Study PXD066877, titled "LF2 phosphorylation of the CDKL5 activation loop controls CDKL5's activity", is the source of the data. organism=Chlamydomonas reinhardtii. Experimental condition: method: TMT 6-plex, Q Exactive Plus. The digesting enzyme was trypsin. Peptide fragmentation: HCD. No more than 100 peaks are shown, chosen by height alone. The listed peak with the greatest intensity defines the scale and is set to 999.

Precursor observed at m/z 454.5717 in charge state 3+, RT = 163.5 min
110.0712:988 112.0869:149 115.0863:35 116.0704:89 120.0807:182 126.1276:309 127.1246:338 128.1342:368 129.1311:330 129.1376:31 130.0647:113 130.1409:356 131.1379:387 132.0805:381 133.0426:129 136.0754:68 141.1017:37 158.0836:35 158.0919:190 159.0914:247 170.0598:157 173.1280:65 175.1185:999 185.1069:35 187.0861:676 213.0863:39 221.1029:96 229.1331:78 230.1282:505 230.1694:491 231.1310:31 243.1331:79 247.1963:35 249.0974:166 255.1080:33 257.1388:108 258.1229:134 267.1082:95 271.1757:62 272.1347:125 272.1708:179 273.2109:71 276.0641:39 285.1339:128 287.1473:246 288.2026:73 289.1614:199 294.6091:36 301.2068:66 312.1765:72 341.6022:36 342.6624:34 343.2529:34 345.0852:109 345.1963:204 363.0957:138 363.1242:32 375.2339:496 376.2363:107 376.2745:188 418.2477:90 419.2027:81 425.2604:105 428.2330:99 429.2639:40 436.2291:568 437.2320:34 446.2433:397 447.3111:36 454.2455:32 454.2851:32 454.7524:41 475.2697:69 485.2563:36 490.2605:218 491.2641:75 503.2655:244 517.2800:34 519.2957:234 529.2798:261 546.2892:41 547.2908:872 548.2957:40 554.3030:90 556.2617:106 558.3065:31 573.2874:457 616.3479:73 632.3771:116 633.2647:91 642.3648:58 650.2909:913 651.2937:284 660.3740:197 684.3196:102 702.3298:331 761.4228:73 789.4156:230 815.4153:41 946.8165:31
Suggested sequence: (tmt)-DTTIEHFNR (0.99)
PTMs: a TMT 6/10/11-plex tag on the N-terminus
Precursor mass error: -0.4 ppm
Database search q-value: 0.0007
Residues the ladder does not order: none
Interpreted peaks:
175.1185  y1
110.0712  Imm-H
547.2908  b3
436.2291  y3
230.1694  tag ion
573.2874  y4
446.2433  b2
131.1379  reporter
128.1342  reporter
130.1409  reporter
127.1246  reporter
702.3298  y5
129.1311  reporter
126.1276  reporter
529.2798  b3-H2O
287.1473  y4++
519.2957  a3
789.4156  b5
345.1963  b1
289.1614  y2
660.3740  b4
158.0919  y1-NH3
120.0807  Imm-F
249.0974  int(EH-H2O)
112.0869  Imm-R-NH3
285.1339  int(HF)
272.1347  y2-NH3
632.3771  a4
257.1388  int(HF-CO)
556.2617  y4-NH3
684.3196  y5-H2O
428.2330  b2-H2O
267.1082  int(EH)
418.2477  a2
419.2027  y3-NH3
243.1331  int(IE)
761.4228  a5
642.3648  b4-H2O
815.4153  y6
548.2957  b3 M+1
437.2320  y3 M+1
342.6624  y5-H2O++
129.1376  reporter